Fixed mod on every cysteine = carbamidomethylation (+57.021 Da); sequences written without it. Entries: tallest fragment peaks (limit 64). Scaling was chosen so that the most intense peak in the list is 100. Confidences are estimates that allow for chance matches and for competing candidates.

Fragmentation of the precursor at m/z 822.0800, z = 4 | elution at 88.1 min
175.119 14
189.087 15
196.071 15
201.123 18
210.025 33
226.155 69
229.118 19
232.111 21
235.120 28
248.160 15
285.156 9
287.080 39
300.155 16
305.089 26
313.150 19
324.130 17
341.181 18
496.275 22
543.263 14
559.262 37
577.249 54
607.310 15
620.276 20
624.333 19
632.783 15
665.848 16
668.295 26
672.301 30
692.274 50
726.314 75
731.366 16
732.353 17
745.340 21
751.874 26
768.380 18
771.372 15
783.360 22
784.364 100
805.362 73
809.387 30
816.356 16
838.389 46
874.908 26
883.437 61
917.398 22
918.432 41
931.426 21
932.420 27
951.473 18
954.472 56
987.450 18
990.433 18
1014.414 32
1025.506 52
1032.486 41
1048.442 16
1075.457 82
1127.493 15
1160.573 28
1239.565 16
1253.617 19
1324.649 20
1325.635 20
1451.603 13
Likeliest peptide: DTDKDGLGDDCDDDMDGDGLKNILDNCQR
Conf.: probable, 90%
PTMs: only the fixed ones
Elemental formula: C126H201N39O58S3
Precursor mass error: -7.0 ppm
Share of listed intensity explained: 29%
Cleavages seen: 15 of 28
From protein: Thrombospondin-4a (thbs4a, A0A1S3PF42)
Location: 549-577
Residues the ladder does not order: D1-L7, G8-D9, D10-D13, G17-D18, G19-L20, C27-Q28
Annotated peaks: 805.362 y6, 577.249 y4, 692.274 y5, 918.432 y7, 1032.486 y8, 1014.414 b10-H2O, 809.387 y14^2, 1160.573 y9, 932.420 y16^2, 874.908 y15^2, 751.874 y13^2, 917.398 b9, 232.111 y3^2, 745.340 b7, 665.848 y11^2, 189.087 a2, 175.119 y1

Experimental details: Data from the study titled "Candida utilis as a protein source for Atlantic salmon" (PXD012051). Derived from Salmo salar. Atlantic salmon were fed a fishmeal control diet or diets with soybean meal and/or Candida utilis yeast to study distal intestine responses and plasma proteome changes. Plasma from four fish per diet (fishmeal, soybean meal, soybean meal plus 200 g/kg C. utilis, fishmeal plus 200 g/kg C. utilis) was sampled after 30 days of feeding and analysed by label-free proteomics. Experimental condition: material: blood plasma. Cleavage enzyme: trypsin. Instrument | Q Exactive.